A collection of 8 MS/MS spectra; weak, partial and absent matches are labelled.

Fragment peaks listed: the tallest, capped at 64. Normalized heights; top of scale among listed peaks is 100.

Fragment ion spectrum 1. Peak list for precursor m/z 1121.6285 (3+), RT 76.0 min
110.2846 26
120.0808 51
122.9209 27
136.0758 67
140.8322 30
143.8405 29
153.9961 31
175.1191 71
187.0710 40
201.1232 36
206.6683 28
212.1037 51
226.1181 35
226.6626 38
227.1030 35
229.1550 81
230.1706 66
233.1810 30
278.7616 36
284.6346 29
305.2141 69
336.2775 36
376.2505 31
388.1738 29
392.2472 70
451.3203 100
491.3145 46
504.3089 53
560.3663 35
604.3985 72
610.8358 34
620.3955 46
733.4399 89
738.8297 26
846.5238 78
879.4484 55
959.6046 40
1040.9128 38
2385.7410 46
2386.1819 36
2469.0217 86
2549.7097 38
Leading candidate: (+304.21)-SVLELIPELNEK(+304.21)EEAYNSLMK(+304.21) via the M+1 peak (moderate, 75%); or (+304.21)-SVLELIPELN(+0.98)EK(+304.21)EEAYNSLMK(+304.21) (very weak, 10%)
Either deamidation, or the instrument picked a heavier isotope.
Taxon: Homo sapiens
Ions assigned (top candidate):
| m/z | ion |
|---|---|
| 136.0758 | Y immonium |
| 305.2141 | intact tag |
| 392.2472 | b1 |
| 451.3203 | y1 |
| 491.3145 | b2 |
| 604.3985 | b3 |
| 733.4399 | b4 |
| 846.5238 | b5 |
| 959.6046 | b6 |

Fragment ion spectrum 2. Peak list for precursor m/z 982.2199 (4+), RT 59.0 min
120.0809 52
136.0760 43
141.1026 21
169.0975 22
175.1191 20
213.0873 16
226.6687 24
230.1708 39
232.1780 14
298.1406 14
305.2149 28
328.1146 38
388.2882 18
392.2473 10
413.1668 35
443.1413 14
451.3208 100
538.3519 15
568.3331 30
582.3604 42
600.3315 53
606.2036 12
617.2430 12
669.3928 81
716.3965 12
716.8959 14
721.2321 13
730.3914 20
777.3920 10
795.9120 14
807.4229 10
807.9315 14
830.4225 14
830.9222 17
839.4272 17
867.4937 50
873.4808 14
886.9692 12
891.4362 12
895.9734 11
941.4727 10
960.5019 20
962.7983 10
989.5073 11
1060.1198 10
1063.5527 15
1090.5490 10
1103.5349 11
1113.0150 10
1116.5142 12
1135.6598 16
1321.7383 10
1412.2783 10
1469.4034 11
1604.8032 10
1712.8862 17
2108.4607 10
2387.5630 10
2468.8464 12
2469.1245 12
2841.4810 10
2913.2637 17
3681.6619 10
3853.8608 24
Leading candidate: (+304.21)-M(+15.99)EK(+304.21)GEPYMSIQPAEDPDDYDDGFSMK(+304.21) via the M+2 peak (moderate, 80%); or (+304.21)-M(+15.99)EK(+304.21)GEPYMSIQ(+0.98)PAEDPDDYDDGFSMK(+304.21) via the M+1 peak (very weak, 10%)
Either deamidation, or the instrument picked a heavier isotope.
Taxon: Homo sapiens
Ions assigned (top candidate):
| m/z | ion |
|---|---|
| 120.0809 | F immonium |
| 136.0760 | Y immonium |
| 298.1406 | int(PAE) |
| 305.2149 | intact tag |
| 328.1146 | int(DPD) |
| 413.1668 | int(PAED) |
| 443.1413 | int(DPDD) |
| 451.3208 | y1 |
| 582.3604 | y2 |
| 600.3315 | b5++ |
| 606.2036 | int(PDDYD) |
| 669.3928 | y3 |
| 721.2321 | int(PDDYDD) |
| 730.3914 | b7++ |
| 795.9120 | b8++ |
| 830.4225 | b9-H2O++ |
| 830.9222 | b9-NH3++ |
| 839.4272 | b9++ |
| 873.4808 | y5 |
| 886.9692 | b10-H2O++ |
| 895.9734 | b10++ |
| 1103.5349 | y7 |
| 1135.6598 | b5-CH4SO |

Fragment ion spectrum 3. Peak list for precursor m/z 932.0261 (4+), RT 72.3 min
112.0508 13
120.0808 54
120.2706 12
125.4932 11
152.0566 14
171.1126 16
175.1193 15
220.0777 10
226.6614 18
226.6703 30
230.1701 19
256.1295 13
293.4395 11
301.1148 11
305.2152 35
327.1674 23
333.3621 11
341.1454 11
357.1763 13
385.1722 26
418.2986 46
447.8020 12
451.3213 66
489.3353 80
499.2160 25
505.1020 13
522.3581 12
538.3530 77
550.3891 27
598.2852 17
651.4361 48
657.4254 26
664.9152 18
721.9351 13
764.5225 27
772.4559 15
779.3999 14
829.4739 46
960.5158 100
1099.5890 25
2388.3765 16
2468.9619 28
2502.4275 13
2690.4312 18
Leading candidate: (+304.21)-LAPAN(+0.98)GMPTGENVISVAELINAM(+15.99)K(+304.21)QVK(+304.21) (strong, 90%)
PTMs: a TMTpro tag on the N-terminus, deamidation on N5, oxidation on M23, a TMTpro tag on K24 and a TMTpro tag on K27 | Chemical formula: C145[13C]21H281N35[15N]6O49S2 | Error: +0.8 ppm | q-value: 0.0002 | Taxon: Homo sapiens
Ions assigned:
| m/z | ion |
|---|---|
| 256.1295 | int(PTG) |
| 301.1148 | int(GEN) |
| 305.2152 | intact tag |
| 341.1454 | int(PAN(+0.98)G) |
| 385.1722 | int(PTGE) |
| 418.2986 | b1 |
| 451.3213 | y1 |
| 489.3353 | b2 |
| 499.2160 | int(PTGEN) |
| 550.3891 | y2 |
| 598.2852 | int(PTGENV) |
| 657.4254 | b4 |
| 664.9152 | y6++ |
| 721.9351 | y7++ |
| 772.4559 | b5 |
| 829.4739 | b6 |
| 960.5158 | b7 |

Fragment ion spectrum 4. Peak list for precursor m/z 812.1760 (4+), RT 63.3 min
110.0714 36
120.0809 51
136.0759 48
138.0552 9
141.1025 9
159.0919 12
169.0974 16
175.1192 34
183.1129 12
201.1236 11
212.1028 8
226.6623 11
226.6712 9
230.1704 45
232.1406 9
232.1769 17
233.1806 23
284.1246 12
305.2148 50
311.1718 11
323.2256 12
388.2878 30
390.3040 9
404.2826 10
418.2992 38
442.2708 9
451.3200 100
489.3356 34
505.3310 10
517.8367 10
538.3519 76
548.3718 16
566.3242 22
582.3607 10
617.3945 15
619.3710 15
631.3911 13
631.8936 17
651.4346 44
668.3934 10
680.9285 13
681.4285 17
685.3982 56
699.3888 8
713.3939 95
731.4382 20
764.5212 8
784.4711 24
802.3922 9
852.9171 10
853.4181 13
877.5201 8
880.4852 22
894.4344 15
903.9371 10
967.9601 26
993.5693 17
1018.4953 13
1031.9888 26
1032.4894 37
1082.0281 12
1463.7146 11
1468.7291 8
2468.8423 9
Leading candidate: (+304.21)-VTYMEEERNFTTEQVTAM(+15.99)LLSK(+304.21) via the M+1 peak (strong, 95%)
PTMs: a TMTpro tag on the N-terminus, oxidation on M18 and a TMTpro tag on K22 | Chemical formula: C129[13C]14H232N30[15N]4O46S2 | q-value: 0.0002 | Taxon: Homo sapiens
Ions assigned:
| m/z | ion |
|---|---|
| 120.0809 | F immonium |
| 136.0759 | Y immonium |
| 305.2148 | intact tag |
| 404.2826 | b1 |
| 451.3200 | y1 |
| 505.3310 | b2 |
| 538.3519 | y2 |
| 651.4346 | y3 |
| 668.3934 | b3 |
| 764.5212 | y4 |
| 802.3922 | b10++ |
| 852.9171 | b11++ |
| 853.4181 | b11++ isotope |
| 894.4344 | b12-H2O++ |
| 967.9601 | b13++ |
| 1031.9888 | b14++ |
| 1032.4894 | b14++ isotope |

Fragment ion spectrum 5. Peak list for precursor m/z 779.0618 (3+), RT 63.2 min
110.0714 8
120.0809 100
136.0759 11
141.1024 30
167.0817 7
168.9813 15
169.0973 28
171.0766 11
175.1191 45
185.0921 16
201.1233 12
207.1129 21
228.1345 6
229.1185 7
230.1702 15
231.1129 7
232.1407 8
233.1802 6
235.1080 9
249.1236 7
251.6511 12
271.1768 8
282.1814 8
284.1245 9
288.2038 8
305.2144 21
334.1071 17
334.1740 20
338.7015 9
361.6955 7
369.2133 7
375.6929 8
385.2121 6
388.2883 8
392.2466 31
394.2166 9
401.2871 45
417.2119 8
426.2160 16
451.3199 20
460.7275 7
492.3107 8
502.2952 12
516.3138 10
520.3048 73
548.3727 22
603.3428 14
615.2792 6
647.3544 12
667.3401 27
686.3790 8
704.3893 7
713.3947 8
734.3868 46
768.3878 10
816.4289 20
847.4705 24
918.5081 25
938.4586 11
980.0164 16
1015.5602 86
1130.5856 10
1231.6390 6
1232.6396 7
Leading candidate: (+304.21)-SQM(+15.99)TTSFTDPAISMDLLR via the M+1 peak (very strong, 99%)
PTMs: a TMTpro tag on the N-terminus and oxidation on M3 | Chemical formula: C93[13C]7H165N23[15N]2O34S2 | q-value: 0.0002 | Taxon: Homo sapiens
Ions assigned:
| m/z | ion |
|---|---|
| 120.0809 | F immonium |
| 141.1024 | int(PA-CO) |
| 169.0973 | int(PA) |
| 175.1191 | y1 |
| 201.1233 | int(IS) |
| 207.1129 | int(SF-CO) |
| 229.1185 | int(DL) |
| 231.1129 | int(FT-H2O) |
| 235.1080 | int(SF) |
| 249.1236 | int(FT) |
| 271.1768 | y2-NH3 |
| 282.1814 | int(PAI) |
| 284.1245 | int(DPA) |
| 288.2038 | y2 |
| 305.2144 | intact tag |
| 334.1071 | int(SMD) |
| 369.2133 | int(PAIS) |
| 392.2466 | b1 |
| 401.2871 | y3 |
| 492.3107 | a2 |
| 502.2952 | b2-H2O |
| 516.3138 | y4 |
| 520.3048 | b2 |
| 603.3428 | b3-CH4SO |
| 615.2792 | int(PAISMD) |
| 647.3544 | y5 |
| 667.3401 | b3 |
| 704.3893 | b4-CH4SO |
| 734.3868 | y6 |
| 768.3878 | b4 |
| 847.4705 | y7 |
| 918.5081 | y8 |
| 938.4586 | b6-H2O |
| 1015.5602 | y9 |
| 1130.5856 | y10 |
| 1231.6390 | y11 |
| 1232.6396 | y11 isotope |

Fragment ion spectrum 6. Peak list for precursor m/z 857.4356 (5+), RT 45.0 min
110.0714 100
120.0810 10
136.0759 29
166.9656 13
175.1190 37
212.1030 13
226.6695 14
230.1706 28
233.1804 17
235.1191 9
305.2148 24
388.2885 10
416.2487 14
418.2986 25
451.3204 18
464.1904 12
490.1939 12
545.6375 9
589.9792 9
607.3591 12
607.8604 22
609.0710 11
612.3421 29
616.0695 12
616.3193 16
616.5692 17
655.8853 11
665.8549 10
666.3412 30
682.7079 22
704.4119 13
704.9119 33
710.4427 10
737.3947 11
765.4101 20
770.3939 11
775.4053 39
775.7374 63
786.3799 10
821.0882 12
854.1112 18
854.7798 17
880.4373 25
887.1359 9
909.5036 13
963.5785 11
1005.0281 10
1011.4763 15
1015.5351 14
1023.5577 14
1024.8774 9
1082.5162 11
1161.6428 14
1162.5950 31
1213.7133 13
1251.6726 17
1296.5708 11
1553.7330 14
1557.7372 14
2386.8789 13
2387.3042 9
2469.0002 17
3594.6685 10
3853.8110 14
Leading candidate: (+304.21)-TFRTERPVNSAALSPNYDHVVLGGGQEAMDVTTTSTR via the M+1 peak (strong, 85%)
PTMs: a TMTpro tag on the N-terminus | Chemical formula: C176[13C]7H294N52[15N]2O62S | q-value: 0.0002 | Taxon: Homo sapiens
Ions assigned:
| m/z | ion |
|---|---|
| 110.0714 | H immonium |
| 120.0810 | F immonium |
| 136.0759 | Y immonium |
| 175.1190 | y1 |
| 212.1030 | int(PN) |
| 305.2148 | intact tag |
| 490.1939 | int(PNYD) |
| 545.6375 | b12+++ |
| 612.3421 | b14+++ |
| 666.3412 | y6 |
| 682.7079 | b16+++ |
| 765.4101 | y7 |
| 775.4053 | b18+++ |
| 775.7374 | b18+++ isotope |
| 821.0882 | b19+++ |
| 854.1112 | b20+++ |
| 880.4373 | y8 |
| 887.1359 | b21+++ |
| 909.5036 | b14-NH3++ |
| 1011.4763 | y9 |
| 1023.5577 | b16++ |
| 1082.5162 | y10 |
| 1162.5950 | b18++ |

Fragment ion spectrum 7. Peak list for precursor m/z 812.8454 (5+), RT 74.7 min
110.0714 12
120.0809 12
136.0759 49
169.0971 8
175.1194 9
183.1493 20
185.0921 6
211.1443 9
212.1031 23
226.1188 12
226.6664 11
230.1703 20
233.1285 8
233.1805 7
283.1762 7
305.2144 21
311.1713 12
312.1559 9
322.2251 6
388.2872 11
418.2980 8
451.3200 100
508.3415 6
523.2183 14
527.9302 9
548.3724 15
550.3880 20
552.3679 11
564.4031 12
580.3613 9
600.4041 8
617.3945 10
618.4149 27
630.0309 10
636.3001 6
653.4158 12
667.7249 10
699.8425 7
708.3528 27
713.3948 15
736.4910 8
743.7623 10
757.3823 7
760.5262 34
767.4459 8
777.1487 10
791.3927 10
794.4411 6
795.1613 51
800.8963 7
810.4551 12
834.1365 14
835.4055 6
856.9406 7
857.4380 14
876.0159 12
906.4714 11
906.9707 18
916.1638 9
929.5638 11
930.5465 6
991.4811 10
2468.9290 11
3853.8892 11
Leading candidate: (+304.21)-QGPPHINHDDPSLVPNVPYFDLPAGLMAPLVK(+304.21) via the M+3 peak (weak, 55%)
Ions assigned:
| m/z | ion |
|---|---|
| 110.0714 | H immonium |
| 120.0809 | F immonium |
| 136.0759 | Y immonium |
| 226.1188 | int(PAG) |
| 305.2144 | intact tag |
| 311.1713 | int(VPN) |
| 451.3200 | y1 |
| 523.2183 | int(PYFD) |
| 550.3880 | y2 |
| 636.3001 | int(PYFDL) |
| 699.8425 | b10-NH3++ |
| 708.3528 | b10++ |
| 760.5262 | y4 |
| 791.3927 | b12-H2O++ |
| 856.9406 | b13++ |
| 857.4380 | b13++ isotope |
| 906.4714 | b14++ |
| 906.9707 | b14++ isotope |

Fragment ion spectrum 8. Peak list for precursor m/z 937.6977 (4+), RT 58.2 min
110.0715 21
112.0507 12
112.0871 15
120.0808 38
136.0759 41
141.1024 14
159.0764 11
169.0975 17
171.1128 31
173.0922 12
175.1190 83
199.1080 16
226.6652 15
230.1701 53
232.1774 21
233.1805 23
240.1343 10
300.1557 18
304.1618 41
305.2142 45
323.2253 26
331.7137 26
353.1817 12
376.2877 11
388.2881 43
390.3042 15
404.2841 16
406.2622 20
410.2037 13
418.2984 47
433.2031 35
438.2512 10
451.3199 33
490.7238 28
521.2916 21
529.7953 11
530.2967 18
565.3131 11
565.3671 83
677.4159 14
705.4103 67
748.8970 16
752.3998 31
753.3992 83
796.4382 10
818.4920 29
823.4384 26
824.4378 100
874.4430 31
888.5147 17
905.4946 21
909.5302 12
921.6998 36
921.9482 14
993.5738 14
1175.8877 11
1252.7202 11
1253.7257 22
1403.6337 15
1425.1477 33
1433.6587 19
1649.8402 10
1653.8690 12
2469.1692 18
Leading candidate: (+304.21)-TLGEIPTYGLAGNREEQEELM(+15.99)DFERDEER via the M+1 peak (moderate, 80%); or (+304.21)-TLGEIPTYGLAGN(+0.98)REEQEELM(+15.99)DFERDEER (very weak, 5%)
Either deamidation, or the instrument picked a heavier isotope.
Taxon: Homo sapiens
Ions assigned (top candidate):
| m/z | ion |
|---|---|
| 112.0871 | R-NH3 immonium |
| 120.0808 | F immonium |
| 136.0759 | Y immonium |
| 175.1190 | y1 |
| 300.1557 | int(LGE) |
| 304.1618 | y2 |
| 305.2142 | intact tag |
| 406.2622 | b1 |
| 433.2031 | y3 |
| 490.7238 | y7++ |
| 677.4159 | a4 |
| 705.4103 | b4 |
| 818.4920 | b5 |

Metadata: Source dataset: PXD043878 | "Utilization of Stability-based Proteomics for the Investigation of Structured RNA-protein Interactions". The sample analysed here came from Homo sapiens. Sample conditions: strain: LNCaP; material: nuclear lysate. The sample was digested using trypsin. Data were collected with HCD fragmentation on Orbitrap Exploris 480.